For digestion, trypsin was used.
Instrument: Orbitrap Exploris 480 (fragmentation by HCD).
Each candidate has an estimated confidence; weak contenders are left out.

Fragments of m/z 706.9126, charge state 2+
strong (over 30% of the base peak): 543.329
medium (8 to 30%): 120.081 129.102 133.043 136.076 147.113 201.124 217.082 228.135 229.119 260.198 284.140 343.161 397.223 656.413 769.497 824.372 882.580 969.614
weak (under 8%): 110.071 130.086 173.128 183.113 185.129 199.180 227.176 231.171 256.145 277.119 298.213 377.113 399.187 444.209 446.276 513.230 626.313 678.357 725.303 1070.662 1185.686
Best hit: GGLDTSIIIPWLK, probability 99%
Modified residues: none
Formula: C67H109N15O18
Theoretical neutral mass: 1411.8075 Da
Intensity explained: 78%
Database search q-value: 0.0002
Protein: Argininosuccinate synthase (argG, A0A857DFM7)
Protein positions: 10-22
Species: Dehalobacter restrictus
Termini: one end was not made by the enzyme
Peak labels:
  147.113 y1 +K
  260.198 y2 +L
  446.276 y3 +W
  543.329 y4 +P
  656.413 y5 +I
  769.497 y6 +I
  882.580 y7 +I
  969.614 y8 +S
  1070.662 y9 +T
  1185.686 y10 +D
  228.135 b3 +GGL
  343.161 b4 +D
  444.209 b5 +T
  129.102 y1-H2O
  130.086 y1-NH3
  513.230 b6-H2O
  626.313 b7-H2O
  173.128 int SI-CO
  183.113 int SI-H2O
  199.180 int II-CO
  201.124 int SI
  217.082 int DT
  227.176 int II
  229.119 int LD
  256.145 int PW-CO
  284.140 int PW
  397.223 int IPW